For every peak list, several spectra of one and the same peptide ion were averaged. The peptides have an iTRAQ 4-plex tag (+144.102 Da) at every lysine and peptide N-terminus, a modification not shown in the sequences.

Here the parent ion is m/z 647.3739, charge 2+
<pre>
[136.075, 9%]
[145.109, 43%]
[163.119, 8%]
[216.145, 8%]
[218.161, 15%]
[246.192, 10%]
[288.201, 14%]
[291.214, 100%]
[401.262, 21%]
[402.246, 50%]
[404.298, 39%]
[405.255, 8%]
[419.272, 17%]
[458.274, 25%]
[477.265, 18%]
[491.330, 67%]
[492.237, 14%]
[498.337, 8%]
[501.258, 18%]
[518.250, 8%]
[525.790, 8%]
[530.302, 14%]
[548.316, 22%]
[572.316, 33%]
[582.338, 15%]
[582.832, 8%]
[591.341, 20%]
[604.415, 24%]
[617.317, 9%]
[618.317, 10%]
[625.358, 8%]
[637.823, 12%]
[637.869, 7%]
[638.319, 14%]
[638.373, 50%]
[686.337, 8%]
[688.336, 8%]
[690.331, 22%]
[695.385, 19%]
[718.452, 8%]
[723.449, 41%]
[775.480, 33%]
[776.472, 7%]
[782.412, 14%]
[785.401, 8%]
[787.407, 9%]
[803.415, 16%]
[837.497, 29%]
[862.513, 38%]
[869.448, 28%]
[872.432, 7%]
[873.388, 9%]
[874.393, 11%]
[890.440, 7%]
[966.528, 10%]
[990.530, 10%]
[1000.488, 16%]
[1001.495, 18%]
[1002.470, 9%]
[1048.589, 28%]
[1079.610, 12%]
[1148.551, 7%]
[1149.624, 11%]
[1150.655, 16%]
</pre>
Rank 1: TWSGNLSLK (99%)
Modifications: only the fixed ones
Molecular formula: C53[13C]6H96N14[15N]2O16
Monoisotopic mass: 1292.7332 Da
Matched intensity: 44%
Identified fragments:
<pre>
[136.075, 9%] [?]
[145.109, 43%] [whole tag]
[163.119, 8%] [?]
[216.145, 8%] [?]
[218.161, 15%] [a1]
[246.192, 10%] [?]
[288.201, 14%] [?]
[291.214, 100%] [y1]
[401.262, 21%] [?]
[402.246, 50%] [?]
[404.298, 39%] [y2]
[405.255, 8%] [?]
[419.272, 17%] [?]
[458.274, 25%] [?]
[477.265, 18%] [?]
[491.330, 67%] [y3]
[492.237, 14%] [?]
[498.337, 8%] [?]
[501.258, 18%] [b3-H2O]
[518.250, 8%] [?]
[525.790, 8%] [?]
[530.302, 14%] [?]
[548.316, 22%] [?]
[572.316, 33%] [?]
[582.338, 15%] [?]
[582.832, 8%] [?]
[591.341, 20%] [?]
[604.415, 24%] [y4]
[617.317, 9%] [?]
[618.317, 10%] [?]
[625.358, 8%] [?]
[637.823, 12%] [?]
[637.869, 7%] [?]
[638.319, 14%] [?]
[638.373, 50%] [precursor-H2O^2]
[686.337, 8%] [?]
[688.336, 8%] [?]
[690.331, 22%] [b5]
[695.385, 19%] [?]
[718.452, 8%] [y5]
[723.449, 41%] [?]
[775.480, 33%] [y6]
[776.472, 7%] [y6 isotope]
[782.412, 14%] [?]
[785.401, 8%] [b6-H2O]
[787.407, 9%] [?]
[803.415, 16%] [b6]
[837.497, 29%] [?]
[862.513, 38%] [y7]
[869.448, 28%] [?]
[872.432, 7%] [b7-H2O]
[873.388, 9%] [?]
[874.393, 11%] [?]
[890.440, 7%] [b7]
[966.528, 10%] [?]
[990.530, 10%] [?]
[1000.488, 16%] [?]
[1001.495, 18%] [?]
[1002.470, 9%] [?]
[1048.589, 28%] [y8]
[1079.610, 12%] [?]
[1148.551, 7%] [?]
[1149.624, 11%] [?]
[1150.655, 16%] [?]
</pre>

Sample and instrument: Origin (species): Plasmodium falciparum. Fragmentation = HCD.